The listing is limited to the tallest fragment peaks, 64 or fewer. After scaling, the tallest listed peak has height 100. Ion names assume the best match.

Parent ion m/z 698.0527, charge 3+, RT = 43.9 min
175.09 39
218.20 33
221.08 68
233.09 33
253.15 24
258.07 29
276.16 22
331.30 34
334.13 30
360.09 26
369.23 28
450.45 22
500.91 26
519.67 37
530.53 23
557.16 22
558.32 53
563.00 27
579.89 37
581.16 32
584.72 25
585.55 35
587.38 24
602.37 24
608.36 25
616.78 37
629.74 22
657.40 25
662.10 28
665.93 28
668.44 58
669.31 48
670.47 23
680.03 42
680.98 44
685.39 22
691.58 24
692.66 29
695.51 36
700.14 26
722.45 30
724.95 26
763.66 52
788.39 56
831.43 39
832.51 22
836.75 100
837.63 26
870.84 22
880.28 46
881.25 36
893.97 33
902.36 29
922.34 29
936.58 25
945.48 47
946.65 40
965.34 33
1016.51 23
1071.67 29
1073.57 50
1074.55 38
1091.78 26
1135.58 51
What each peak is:
| m/z | ion |
|---|---|
| 276.16 | y4++ |
| 1091.78 | y9+ |
| 788.39 | y14++ |
| 836.75 | y15++ +P |
| 558.32 | y15+++ |
| 880.28 | y16++ +S |
| 936.58 | y17++ +L |
| 965.34 | y18++ +G |
| 221.08 | b2+ +YG |
| 334.13 | b3+ +L |
| 557.16 | b6-H2O+ |
Plausible peptides: {"YGLSPGPVTESTRPVYLKK": "90%"}
Error: -0.1 ppm; Matched intensity: 22%; Cleavages seen: 7 of 18; From protein: Inner nuclear membrane protein Man1 (Lemd3, Q9WU40); Residues: 25-43; Measured neutral mass: 2091.136 Da; Order not shown by the fragments: G6-E10, S11-V15, Y16-K19

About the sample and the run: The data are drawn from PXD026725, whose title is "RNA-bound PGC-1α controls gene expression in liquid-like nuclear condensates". Sample species: Mus musculus. Digest: trypsin. Fragment tolerance: 0.5 m/z.